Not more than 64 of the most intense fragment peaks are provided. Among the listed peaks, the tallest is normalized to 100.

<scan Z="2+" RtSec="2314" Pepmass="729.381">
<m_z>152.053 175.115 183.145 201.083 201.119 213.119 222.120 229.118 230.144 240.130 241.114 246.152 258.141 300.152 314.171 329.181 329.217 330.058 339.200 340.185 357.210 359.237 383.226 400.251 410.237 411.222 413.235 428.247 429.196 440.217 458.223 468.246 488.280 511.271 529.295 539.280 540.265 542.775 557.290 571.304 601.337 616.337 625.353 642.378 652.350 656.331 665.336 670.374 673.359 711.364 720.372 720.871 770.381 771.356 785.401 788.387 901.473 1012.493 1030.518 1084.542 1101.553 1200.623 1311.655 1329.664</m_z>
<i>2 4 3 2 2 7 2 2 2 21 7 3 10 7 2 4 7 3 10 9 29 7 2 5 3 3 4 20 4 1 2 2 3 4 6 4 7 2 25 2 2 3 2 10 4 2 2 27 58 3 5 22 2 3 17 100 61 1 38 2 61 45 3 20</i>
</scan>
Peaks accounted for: {"y2 +AR": 246.152, "y3 +L": 359.237, "y4 +E": 488.280, "y5 +Q": 616.337, "y6 +G": 673.359, "y7 +D": 788.387, "y8 +L": 901.473, "y9 +E": 1030.518, "y10 +A": 1101.553, "y11 +V": 1200.623, "y12 +E": 1329.664, "y12²⁺": 665.336, "b2 +KE": 258.141, "b3 +V": 357.210, "b4 +A": 428.247, "b5 +E": 557.290, "b6 +L": 670.374, "b7 +D": 785.401, "y6-NH3": 656.331, "y7-H2O": 770.381, "y7-NH3": 771.356, "y9-H2O": 1012.493, "y10-NH3": 1084.542, "y10-NH3²⁺": 542.775, "y12-H2O": 1311.655, "b2-H2O": 240.130, "b2-NH3": 241.114, "b3-H2O": 339.200, "b3-NH3": 340.185, "b4-H2O": 410.237, "b4-NH3": 411.222, "b5-H2O": 539.280, "b5-NH3": 540.265, "a3": 329.217, "a4": 400.251, "a5": 529.295, "a6": 642.378, "precursor-H2O²⁺": 720.372, "precursor-NH3²⁺": 720.871, "int(EV)": 229.118, "int(EVA)": 300.152, "int(AEL)": 314.171, "int(VAEL)": 413.235, "int(EVAE)": 429.196}
Suggested sequence: KEVAELDGQELAR
Assignment confidence: 99%
Elemental formula: C61H104N18O23 | Intensity explained: 93% | Bonds covered: 11 of 12 | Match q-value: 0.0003 | Protein: Major capsid protein (gp32, A9J7B7) | Organism: Pseudomonas phage | Neutral mass: 1456.747 Da

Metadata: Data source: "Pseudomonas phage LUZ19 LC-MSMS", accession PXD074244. This sample is of Pseudomonas phage LUZ19 origin. The enzyme used for digestion was trypsin. The instrument in this experiment was impact II.